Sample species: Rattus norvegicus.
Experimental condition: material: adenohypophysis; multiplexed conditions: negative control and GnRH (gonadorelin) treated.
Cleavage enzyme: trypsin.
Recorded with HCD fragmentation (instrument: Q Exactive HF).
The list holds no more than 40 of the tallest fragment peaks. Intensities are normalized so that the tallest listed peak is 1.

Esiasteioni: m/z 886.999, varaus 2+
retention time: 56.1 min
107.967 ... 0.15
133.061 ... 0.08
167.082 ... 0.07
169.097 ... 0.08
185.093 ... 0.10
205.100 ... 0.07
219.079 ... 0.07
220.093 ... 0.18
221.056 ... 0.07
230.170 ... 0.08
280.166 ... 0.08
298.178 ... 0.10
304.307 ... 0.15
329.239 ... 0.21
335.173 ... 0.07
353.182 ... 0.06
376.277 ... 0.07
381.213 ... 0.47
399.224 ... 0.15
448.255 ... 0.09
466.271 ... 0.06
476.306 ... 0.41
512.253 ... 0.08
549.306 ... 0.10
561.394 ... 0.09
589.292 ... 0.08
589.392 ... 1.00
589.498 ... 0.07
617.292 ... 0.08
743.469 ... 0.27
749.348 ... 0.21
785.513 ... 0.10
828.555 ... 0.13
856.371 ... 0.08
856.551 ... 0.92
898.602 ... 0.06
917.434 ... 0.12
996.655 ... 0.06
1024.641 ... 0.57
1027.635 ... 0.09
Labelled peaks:
mz,ion
589.392,b3
856.551,b6
1024.641,b8
476.306,b2
743.469,b5
749.348,y7
329.239,b1
220.093,y2
399.224,internal PSLT
828.555,a6
917.434,y9
185.093,internal PS
298.178,internal PSL
561.394,a3
230.170,intact tag
169.097,internal PA
133.061,y1
280.166,internal PSL-H2O
167.082,internal PS-H2O
219.079,internal MS
353.182,internal PAPS
Plausible peptides:
  (tmt)-VFIPGLPAPSLTMSN	99%
Modifications: a TMT 6/10/11-plex tag on the N-terminus
Elemental formula: C79[13C]4H134N17[15N]O22S
Calculated monoisotopic mass: 1771.9745 Da
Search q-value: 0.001
Protein: Anaphase-promoting complex subunit 1 (Anapc1, A6HQ36)
Residues: 509-523
Neutral mass: 1771.983 Da
Termini: one end was not made by the enzyme